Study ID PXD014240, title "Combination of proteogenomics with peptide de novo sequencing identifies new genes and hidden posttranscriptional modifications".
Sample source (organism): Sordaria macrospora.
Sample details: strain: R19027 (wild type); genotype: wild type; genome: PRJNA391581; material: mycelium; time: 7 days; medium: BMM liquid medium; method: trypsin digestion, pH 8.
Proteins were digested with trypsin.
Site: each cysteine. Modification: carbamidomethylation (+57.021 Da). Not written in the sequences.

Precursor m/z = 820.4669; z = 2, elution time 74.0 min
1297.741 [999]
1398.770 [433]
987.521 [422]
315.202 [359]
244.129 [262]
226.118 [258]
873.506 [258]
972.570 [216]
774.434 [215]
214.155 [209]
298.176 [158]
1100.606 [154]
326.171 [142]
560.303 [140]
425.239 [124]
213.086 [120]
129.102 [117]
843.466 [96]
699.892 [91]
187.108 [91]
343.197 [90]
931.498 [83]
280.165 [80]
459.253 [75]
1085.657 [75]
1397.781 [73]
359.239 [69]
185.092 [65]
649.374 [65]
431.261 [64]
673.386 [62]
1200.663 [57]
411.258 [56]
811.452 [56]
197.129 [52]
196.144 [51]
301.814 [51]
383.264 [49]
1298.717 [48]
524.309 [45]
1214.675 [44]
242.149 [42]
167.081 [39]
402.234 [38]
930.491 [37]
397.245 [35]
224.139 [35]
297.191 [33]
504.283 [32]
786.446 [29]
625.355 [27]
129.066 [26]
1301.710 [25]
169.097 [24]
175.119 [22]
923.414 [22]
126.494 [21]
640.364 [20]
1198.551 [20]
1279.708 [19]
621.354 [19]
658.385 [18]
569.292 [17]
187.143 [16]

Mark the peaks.
1297.741: y13+
315.202: a4+
244.129: b3+
226.118: b3-H2O+
873.506: y9+
972.570: y10+
774.434: y8+
326.171: PDI internal
560.303: y6+
425.239: VPDI internal
213.086: PD internal
129.102: y1-H2O+
187.108: b2+
343.197: b4+
459.253: y5+
1085.657: y11+
185.092: PD-CO internal
649.374: y13++
673.386: y7+
811.452: prec-H2O++
197.129: VP internal
524.309: PDIVV internal
402.234: y4+
625.355: PDIVVT internal
169.097: b2-H2O+
640.364: y13-H2O++

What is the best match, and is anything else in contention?
VSGVPDIVVTLTGPTGK (very high)
Likely interfering peptide: QIPSLIGSGGAALDALR/2 at m/z 819.96, with y1+ 175.119, b2+ 242.149, y3+ 359.239, y6+ 658.385, y8+ 786.446, y9+ 843.466, y11+ 987.521, y12+ 1100.606, y15+ 1397.781